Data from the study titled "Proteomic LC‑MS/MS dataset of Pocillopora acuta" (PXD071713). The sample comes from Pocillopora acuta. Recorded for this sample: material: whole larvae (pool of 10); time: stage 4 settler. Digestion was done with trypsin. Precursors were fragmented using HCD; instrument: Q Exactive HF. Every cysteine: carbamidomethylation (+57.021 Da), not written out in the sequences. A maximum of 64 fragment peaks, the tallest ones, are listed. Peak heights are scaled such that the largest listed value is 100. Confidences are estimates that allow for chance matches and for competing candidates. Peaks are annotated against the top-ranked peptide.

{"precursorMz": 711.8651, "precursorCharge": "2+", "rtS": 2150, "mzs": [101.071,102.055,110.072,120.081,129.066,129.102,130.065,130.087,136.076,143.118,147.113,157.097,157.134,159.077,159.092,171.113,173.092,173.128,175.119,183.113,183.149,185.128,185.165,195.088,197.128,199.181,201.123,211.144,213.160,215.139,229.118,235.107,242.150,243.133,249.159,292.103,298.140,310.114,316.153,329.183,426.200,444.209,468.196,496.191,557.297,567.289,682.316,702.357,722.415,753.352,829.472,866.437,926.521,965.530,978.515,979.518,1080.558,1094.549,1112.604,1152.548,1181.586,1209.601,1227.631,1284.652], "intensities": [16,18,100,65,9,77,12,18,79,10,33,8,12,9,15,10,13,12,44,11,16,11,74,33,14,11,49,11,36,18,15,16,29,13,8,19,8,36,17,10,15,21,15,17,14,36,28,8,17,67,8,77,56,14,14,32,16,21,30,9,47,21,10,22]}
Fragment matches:
ion	m/z
a2	101.071
b2	129.066
Y immonium	136.076
y1	175.119
b3	242.150
int(ISD-18)	298.140
int(ISD)	316.153
b4	329.183
b5-18	426.200
b5	444.209
b6	557.297
y4	567.289
y5	682.316
y6	753.352
y7	866.437
y8	979.518
y9	1094.549
y10	1181.586
Suggested sequence: GAISDILADTYQR
ID confidence: very strong
Modified residues: none; Formula: C61H99N17O22; Monoisotopic mass: 1421.7151 Da; Share of listed intensity explained: 35%; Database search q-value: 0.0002; Observed mass: 1421.716 Da